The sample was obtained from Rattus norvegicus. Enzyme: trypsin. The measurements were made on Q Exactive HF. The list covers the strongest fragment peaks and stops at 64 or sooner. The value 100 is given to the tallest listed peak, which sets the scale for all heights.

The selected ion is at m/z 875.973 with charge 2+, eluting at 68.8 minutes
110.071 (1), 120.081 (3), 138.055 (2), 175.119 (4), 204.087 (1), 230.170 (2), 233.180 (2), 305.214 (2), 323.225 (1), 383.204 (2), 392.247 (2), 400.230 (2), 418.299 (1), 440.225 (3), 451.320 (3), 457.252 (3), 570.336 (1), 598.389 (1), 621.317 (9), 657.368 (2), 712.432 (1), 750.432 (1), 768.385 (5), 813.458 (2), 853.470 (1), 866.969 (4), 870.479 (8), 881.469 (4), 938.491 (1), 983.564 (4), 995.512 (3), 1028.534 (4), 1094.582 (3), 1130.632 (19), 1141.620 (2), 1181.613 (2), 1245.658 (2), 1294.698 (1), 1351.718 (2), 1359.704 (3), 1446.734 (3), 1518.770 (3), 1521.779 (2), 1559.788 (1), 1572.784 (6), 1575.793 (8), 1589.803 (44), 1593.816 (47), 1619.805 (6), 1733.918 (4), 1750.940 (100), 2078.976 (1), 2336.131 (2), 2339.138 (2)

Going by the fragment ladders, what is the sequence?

The precursor at m/z 875.973 with charge 2+ has a neutral mass of 1749.931 Da.

y-ion ladder, read starting at the C-terminus, from H2O plus a proton (19.018):
y1 175.119: +156.101 = R
y? 400.230: +225.111 = a mass that would fit P + Q
y? 457.252: +57.022 = G
y? 570.336: +113.084 = L/I
y? 657.368: +87.032 = S
y? 813.458: +156.090 = a mass that would fit R, or G + V
y? 870.479: +57.021 = G
y? 983.564: +113.085 = L/I
y? 1130.632: +147.068 = F
y? 1245.658: +115.026 = D
y? 1359.704: +114.046 = N
From: last y ion; to: whole peptide (MH+); difference: 391.23 = S with the terminal +304.21

b ladder, read from the N-terminal end, beginning with a proton (1.007):
b1 392.247: +391.240 = S with the terminal +304.21
b3 621.317: +229.070 = a mass that would fit D + N
b4 768.385: +147.068 = F
b5 881.469: +113.084 = L/I
b6 938.491: +57.022 = G
b7 995.512: +57.021 = G
b8 1094.582: +99.070 = V
b9 1181.613: +87.031 = S
b10 1294.698: +113.085 = L/I
b11 1351.718: +57.020 = G

Result: (+304.21)-SNDFLGGVSLG<gap 225.111>R, incomplete where a mass is shown. I and L are not distinguished.

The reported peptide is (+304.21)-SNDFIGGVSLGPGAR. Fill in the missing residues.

225.111 Da is PGA, whose residues add up to 225.111.
Total: 1749.933 Da calculated, 1749.931 Da from the precursor.

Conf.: secure
Fragment ions:
120.08,imm(F)
175.12,y1
305.21,tag ion
383.20,y4-17
392.25,b1
400.23,y4
440.23,y5-17
457.25,y5
570.34,y6
621.32,b3
657.37,y7
768.39,b4
813.46,y9
853.47,a5
866.97,precursor-18^2
870.48,y10
881.47,b5
938.49,b6
983.56,y11
995.51,b7
1094.58,b8
1130.63,y12
1181.61,b9
1245.66,y13
1294.70,b10
1351.72,b11
1359.70,y14
1750.94,precursor